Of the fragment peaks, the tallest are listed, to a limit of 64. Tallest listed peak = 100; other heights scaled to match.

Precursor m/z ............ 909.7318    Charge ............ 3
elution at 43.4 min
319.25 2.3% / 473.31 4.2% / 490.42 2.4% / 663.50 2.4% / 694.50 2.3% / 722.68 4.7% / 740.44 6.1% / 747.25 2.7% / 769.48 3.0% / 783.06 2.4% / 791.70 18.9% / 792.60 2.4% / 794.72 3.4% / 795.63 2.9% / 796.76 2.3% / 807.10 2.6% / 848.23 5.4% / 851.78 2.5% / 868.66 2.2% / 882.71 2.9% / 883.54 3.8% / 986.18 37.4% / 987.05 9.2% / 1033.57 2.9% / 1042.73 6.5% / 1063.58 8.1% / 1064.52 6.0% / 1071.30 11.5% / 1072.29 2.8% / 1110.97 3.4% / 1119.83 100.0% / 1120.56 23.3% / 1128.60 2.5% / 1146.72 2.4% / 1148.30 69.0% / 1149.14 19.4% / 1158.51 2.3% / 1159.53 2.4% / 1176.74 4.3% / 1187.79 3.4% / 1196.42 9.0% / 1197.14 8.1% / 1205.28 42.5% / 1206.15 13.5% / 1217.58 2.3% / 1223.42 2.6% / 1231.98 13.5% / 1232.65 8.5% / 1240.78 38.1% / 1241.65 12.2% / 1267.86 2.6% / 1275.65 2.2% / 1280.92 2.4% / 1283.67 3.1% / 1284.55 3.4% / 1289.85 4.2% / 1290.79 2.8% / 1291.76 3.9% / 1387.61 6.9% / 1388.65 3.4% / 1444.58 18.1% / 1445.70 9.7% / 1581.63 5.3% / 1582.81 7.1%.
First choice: C[+57.0215]SANGPGLYLIHGPNLYC[+57.0215]YSDVEK (prob. 99%)
PTMs: carbamidomethylation on C1 and carbamidomethylation on C18
Formula: C120H179N31O38S2
Mass error: -26.9 ppm
Matched intensity: 70%
Bond coverage: 13 of 23
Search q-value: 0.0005
From protein: Hemopexin (HPX, P02790)
Species: Homo sapiens
Residues the ladder does not order: C1-S2, G5-P6, Y9-L10, P14-N15, Y17-C18, Y19-K24
Peak annotations: b3 at 319.25; y11++ at 694.50; y6 at 740.44; y13++ at 791.70; y14++ at 848.23; y16++ at 986.18; b10 at 1033.57; y17++ at 1042.73; y8 at 1063.58; y8 isotope at 1064.52; y18++ at 1071.30; y19++ or b20++ at 1119.83; b11-H2O at 1128.60; b11 at 1146.72; y20++ at 1148.30; y9-H2O at 1158.51; y9-NH3 at 1159.53; y9 at 1176.74; y21-H2O++ or y21-NH3++ at 1196.42; y21++ at 1205.28; y22-H2O++ or y22-NH3++ at 1231.98; y22++ at 1240.78; b12 at 1283.67; y11 at 1387.61; y11 isotope at 1388.65; y12 at 1444.58; y12 isotope at 1445.70; y13 at 1581.63

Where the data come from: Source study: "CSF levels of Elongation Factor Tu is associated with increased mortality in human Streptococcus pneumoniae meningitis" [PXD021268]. The sample was prepared from Homo sapiens. For digestion, trypsin was used. MS2 spectra: CID, acquired on LTQ Orbitrap. MS2 resolution: low (0.5 m/z tolerance).